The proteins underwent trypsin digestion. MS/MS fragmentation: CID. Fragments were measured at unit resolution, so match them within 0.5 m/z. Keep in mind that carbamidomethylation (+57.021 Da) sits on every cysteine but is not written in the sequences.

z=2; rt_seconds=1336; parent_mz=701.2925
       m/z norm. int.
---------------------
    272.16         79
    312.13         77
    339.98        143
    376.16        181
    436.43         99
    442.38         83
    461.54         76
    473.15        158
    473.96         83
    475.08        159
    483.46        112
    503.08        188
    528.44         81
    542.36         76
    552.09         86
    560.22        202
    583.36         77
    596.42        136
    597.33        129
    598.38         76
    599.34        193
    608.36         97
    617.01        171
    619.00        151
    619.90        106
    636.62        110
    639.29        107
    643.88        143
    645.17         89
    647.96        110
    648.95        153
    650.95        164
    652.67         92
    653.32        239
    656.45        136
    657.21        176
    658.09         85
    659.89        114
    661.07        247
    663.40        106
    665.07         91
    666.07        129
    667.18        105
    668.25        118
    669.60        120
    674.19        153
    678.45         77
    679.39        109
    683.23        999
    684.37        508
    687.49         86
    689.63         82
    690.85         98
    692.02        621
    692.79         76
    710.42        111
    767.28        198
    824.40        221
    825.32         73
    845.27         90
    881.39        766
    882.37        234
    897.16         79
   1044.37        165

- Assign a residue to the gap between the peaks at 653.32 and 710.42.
  Measured gap 57.10 versus residue mass 57.02: a match to glycine (G).

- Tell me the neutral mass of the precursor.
  It comes to 1400.570 Da, via (m/z − 1.00728) × 2.

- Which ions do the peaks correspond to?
  339.98 → b5-18
376.16 → y4
503.08 → b6-18
560.22 → b7-18
596.42 → y6
608.36 → y15^2
653.32 → y7
674.19 → b9-18
710.42 → y8
767.28 → y9
824.40 → y10
825.32 → y10 M+1
845.27 → b12-18
881.39 → y11
882.37 → y11 M+1
1044.37 → y12

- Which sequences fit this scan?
  EGGGGYGGGGGGYGGSR
Confidence in the match: 0.99
Not ruled out: none